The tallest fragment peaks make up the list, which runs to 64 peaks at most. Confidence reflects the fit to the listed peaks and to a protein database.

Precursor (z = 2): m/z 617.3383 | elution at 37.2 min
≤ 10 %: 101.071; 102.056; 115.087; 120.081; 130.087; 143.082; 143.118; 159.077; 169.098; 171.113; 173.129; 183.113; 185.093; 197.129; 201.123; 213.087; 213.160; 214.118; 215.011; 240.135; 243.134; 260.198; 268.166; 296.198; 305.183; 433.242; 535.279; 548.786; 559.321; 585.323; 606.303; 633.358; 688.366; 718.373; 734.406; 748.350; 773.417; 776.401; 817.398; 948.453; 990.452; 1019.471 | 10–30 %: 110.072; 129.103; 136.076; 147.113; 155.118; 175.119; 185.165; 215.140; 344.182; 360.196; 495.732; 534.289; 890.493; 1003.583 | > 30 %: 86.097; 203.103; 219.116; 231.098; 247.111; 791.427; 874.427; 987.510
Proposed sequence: TEIVGTVTQTGK
Assignment confidence: confident, 99%
PTMs: none
Monoisotopic mass: 1232.6612 Da
Precursor mass error: +0.7 ppm
Matched intensity: 54%
Bond coverage: 9 of 11
Taxon: Ectocarpus siliculosus
Order not fixed by the main ion series: T1-E2, T10-G11
Fragment annotation:
mz,ion
86.097,imm L/I
101.071,imm Q
102.056,imm E
129.103,y1-H2O
130.087,y1-NH3
147.113,y1
159.077,internal GT
173.129,internal TV-CO
183.113,internal TV-H2O
185.165,internal IV-CO
201.123,internal TV
203.103,a2
213.087,b2-H2O
213.160,internal IV
215.140,internal EI-CO
231.098,b2
243.134,internal EI
305.183,y3
344.182,b3
433.242,y4
534.289,y5
633.358,y6
734.406,y7
773.417,y8-H2O
791.427,y8
890.493,y9
1003.583,y10

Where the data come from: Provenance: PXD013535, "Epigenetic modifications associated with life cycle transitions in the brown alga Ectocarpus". Sample species: Ectocarpus siliculosus. Sample conditions: strain: Ec32; material: histones from isolated nuclei; extract: acid-extracted histones, SDS-PAGE gel band, protease digest. Proteolysis was carried out with trypsin. Instrument: Q Exactive HF-X (fragmentation by HCD).